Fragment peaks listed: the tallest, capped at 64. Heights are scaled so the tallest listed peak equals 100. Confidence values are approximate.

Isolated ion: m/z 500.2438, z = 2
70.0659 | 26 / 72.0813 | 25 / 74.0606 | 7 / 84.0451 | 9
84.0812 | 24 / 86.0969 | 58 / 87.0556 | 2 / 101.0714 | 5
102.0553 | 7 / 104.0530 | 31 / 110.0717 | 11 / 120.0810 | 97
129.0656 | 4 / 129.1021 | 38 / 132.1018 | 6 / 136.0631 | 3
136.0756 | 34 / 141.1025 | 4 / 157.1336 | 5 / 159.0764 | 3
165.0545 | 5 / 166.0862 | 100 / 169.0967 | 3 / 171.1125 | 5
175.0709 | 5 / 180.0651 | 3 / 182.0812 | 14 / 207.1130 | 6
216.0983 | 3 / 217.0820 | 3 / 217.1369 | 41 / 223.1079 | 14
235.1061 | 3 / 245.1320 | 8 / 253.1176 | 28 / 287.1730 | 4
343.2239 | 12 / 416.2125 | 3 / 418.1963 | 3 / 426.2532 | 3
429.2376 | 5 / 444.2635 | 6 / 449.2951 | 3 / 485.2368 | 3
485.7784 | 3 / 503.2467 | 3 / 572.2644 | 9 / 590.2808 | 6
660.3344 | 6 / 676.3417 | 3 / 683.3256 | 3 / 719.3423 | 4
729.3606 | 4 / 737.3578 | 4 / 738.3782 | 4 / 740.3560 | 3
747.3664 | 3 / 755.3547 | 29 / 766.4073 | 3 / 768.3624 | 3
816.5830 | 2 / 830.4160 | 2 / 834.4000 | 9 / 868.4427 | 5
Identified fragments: y1+ +F = 166.0862; y2+ +S = 253.1176; y7+ = 755.3547; y8+ +L = 868.4427; b2+ +ML = 245.1320; b4+ +KA = 444.2635; b6+ +SE = 660.3344; b7+ +S = 747.3664; b8+ +S = 834.4000; y2-H2O+ = 235.1061; b4-H2O+ = 426.2532; b7-H2O+ = 729.3606; a2+ = 217.1369; AS internal = 159.0764; SS internal = 175.0709; SE internal = 217.0820; KAS internal = 287.1730; KASE internal = 416.2125; immonium E-H2O = 84.0451; immonium K-NH3 = 84.0812; immonium L/I = 86.0969; immonium E = 102.0553; immonium M = 104.0530; immonium F = 120.0810
Leading candidate: MLKASESSF (confident, 99%)
Modified residues: none
Intensity explained: 62%
Backbone bonds with an ion: 6 of 8
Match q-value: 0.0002
Protein: Lysine-specific demethylase 3A (KDM3A, Q9Y4C1)
Location: 1310-1318
Neutral mass: 998.473 Da

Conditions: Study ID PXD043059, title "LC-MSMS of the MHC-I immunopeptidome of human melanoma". Taxonomy: Homo sapiens. Recorded for this sample: extract: MHC class I immunoprecipitated peptides. Was there a digestion step? No, the peptides were measured without protease treatment. Acquisition instrument: orbitrap.